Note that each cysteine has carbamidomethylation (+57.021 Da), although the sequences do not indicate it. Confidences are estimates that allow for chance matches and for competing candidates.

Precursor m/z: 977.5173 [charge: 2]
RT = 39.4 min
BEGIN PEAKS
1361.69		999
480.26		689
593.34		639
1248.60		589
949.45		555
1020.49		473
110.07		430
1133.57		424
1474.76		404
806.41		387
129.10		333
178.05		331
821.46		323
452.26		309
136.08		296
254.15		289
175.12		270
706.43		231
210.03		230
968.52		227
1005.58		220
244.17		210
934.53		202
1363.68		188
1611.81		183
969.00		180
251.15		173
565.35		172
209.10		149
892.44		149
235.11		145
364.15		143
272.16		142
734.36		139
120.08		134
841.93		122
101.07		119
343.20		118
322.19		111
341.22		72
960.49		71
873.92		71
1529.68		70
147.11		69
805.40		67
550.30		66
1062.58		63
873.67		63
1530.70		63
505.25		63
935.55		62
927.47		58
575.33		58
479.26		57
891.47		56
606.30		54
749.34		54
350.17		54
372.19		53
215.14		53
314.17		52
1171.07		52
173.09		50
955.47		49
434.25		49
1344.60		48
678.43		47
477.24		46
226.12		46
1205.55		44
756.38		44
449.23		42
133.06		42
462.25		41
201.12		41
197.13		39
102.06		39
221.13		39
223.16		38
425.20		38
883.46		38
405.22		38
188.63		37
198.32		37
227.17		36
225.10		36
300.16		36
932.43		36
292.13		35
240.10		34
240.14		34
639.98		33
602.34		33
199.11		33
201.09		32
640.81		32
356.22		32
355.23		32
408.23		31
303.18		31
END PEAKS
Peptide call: ATVAHLLDLAGSAGATGSWR [0.99]
Modified residues: none | Error: +6.8 ppm | Protein: Breast cancer anti-estrogen resistance protein 1 (BCAR1, P56945) | Species: Homo sapiens | Precursor neutral mass: 1953.020 Da | Order not fixed by the main ion series: A1-T2, G14-A15, G17-W19
Identified fragments:
1361.69  y14
480.26  b5
593.34  b6
1248.60  y13
949.45  y10
1020.49  y11
110.07  imm H
1133.57  y12
1474.76  y15
806.41  y16^2
821.46  b8
452.26  a5
254.15  b3-H2O
175.12  y1
706.43  b7
968.52  precursor-H2O^2
1005.58  b10
244.17  a3
934.53  b9
1611.81  y16
969.00  precursor-NH3^2
251.15  int HL
565.35  a6
209.10  int AH
892.44  y9
272.16  b3
734.36  y7
841.93  y17^2
343.20  b4
322.19  int AHL
805.40  y8
505.25  y4
575.33  b12^2
891.47  y18^2
606.30  y5
173.09  b2
678.43  a7
462.25  b5-H2O
201.12  int TV
223.16  int HL-CO
227.17  int LL
300.16  int DLA
932.43  y10-NH3

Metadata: The specimen is from Homo sapiens. Sample conditions: strain: HUVEC; material: endothelial cell lysate immunoprecipitate; treatment: VEGF; time: 60 min; method: nanoLC-MS/MS Q Exactive, label-free DDA. Note that fragmentation was by HCD.